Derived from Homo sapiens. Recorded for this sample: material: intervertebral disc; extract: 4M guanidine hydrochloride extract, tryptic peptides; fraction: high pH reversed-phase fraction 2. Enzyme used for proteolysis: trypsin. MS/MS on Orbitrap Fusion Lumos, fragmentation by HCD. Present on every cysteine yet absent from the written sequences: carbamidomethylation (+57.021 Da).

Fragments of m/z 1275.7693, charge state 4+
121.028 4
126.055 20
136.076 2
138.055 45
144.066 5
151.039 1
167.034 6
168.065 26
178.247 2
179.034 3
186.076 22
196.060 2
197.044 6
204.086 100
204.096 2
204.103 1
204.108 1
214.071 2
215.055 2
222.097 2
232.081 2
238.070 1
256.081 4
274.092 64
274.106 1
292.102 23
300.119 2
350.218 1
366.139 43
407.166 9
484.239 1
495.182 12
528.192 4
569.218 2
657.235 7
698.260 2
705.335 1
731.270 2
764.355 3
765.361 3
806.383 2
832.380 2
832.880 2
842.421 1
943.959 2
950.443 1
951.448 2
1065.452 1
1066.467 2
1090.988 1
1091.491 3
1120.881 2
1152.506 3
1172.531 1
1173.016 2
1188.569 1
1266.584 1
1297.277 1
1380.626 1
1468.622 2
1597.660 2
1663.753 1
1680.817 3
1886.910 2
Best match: unassigned
Measured neutral mass: 5099.048 Da